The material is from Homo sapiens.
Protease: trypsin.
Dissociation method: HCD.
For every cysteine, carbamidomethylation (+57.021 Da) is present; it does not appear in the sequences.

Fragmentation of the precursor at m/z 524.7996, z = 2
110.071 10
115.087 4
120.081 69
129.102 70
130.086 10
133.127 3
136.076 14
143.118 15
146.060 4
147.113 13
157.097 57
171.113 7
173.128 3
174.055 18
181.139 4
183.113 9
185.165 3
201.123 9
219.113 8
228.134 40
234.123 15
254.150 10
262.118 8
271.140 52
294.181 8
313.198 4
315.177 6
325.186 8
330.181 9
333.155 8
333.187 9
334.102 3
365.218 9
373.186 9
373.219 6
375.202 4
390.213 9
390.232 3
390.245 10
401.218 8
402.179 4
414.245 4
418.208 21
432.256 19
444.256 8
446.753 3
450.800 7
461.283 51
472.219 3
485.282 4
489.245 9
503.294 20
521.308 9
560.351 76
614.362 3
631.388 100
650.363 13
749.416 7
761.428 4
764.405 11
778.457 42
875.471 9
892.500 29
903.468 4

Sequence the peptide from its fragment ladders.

The precursor ion (m/z 524.7996, charge 2+) has a neutral mass of 1047.585 Da.

Stepping through the y ions from the C-terminus, beginning from water plus a proton (19.018):
y1 147.113: +128.095 = K
y3 390.245: +243.132 = possibly D + K, or R + S
y4 461.283: +71.038 = A
y5 560.351: +99.068 = V
y6 631.388: +71.037 = A
y7 778.457: +147.069 = F
y8 892.500: +114.043 = N
The last y ion falls 156.09 short of MH+, which corresponds to possibly R, or G + V

b series, read from the N-terminus, starting from a proton (1.007):
b ion 157.097: +156.090 = possibly R, or G + V
b ion 271.140: +114.043 = N
b ion 418.208: +147.068 = F
b ion 489.245: +71.037 = A

From these steps alone: <gap 156.090>NFAVA<gap 243.132>K.

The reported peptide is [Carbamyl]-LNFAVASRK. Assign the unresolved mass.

[Carbamyl]-L accounts for the 156.090 gap (calc. 156.090).
SR accounts for the 243.132 gap (calc. 243.133).
The peptide's calculated mass is 1047.583 Da.

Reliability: 99%
Explained peaks: 631.388: y6; 560.351: y5; 129.102: a1; 120.081: imm F; 157.097: b1; 271.140: b2; 461.283: y4; 778.457: y7; 892.500: y8; 418.208: b3; 234.123: NF-CO internal; 143.118: AV-CO internal; 147.113: y1; 390.245: y3; 130.086: y1-NH3; 875.471: y8-NH3; 390.213: a3; 489.245: b4; 219.113: FA internal; 444.256: y4-NH3; 333.155: NFA internal; 262.118: NF internal; 171.113: AV internal; 373.219: y3-NH3; 315.177: ASR internal; 761.428: y7-NH3; 414.245: VASR internal; 472.219: b4-NH3; 446.753: y8^2; 614.362: y6-NH3